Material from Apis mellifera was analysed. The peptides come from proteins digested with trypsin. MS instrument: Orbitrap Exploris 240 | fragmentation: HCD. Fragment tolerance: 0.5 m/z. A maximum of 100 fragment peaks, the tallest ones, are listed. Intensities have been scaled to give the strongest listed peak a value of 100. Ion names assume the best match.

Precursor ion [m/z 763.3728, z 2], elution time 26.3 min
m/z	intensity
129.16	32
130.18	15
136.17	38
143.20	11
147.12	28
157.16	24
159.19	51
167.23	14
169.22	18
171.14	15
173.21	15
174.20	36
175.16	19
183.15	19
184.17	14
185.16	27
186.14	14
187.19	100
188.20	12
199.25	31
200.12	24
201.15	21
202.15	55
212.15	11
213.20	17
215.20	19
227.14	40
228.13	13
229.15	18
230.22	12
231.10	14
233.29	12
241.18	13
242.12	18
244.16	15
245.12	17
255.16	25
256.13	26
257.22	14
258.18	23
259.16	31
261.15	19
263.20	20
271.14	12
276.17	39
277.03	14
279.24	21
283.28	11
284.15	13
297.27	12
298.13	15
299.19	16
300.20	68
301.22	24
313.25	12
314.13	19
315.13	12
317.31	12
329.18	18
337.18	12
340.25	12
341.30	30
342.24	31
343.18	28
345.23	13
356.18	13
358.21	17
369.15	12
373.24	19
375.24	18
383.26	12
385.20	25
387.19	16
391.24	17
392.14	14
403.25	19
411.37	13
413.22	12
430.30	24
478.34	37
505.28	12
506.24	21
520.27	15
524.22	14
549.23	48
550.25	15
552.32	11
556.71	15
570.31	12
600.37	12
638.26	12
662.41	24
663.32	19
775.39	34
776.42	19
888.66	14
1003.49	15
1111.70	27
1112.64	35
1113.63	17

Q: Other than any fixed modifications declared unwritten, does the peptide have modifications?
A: No modification to report.

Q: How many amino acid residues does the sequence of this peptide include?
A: It contains 14 residues.

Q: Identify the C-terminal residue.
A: Lysine, written K.

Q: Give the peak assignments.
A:
147.12 y1
276.17 y2
391.24 y3
478.34 y4
549.23 y5
662.41 y6
775.39 y7
888.66 y8
1003.49 y9
202.15 b2
259.16 b3
638.26 b6
129.16 y1-H2O
258.18 y2-H2O
373.24 y3-H2O
185.16 b2-NH3
241.18 b3-H2O
242.12 b3-NH3
342.24 b4-H2O
505.28 b5-H2O
506.24 b5-NH3
174.20 a2
231.10 a3
136.17 immonium Y
550.25 y5 M+1
776.42 y7 M+1

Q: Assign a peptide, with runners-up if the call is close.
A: NSGTYDIIIASDEK
Confidence: secure

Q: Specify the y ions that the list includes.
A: y1, y2, y3, y4, y5, y6, y7, y8 and y9.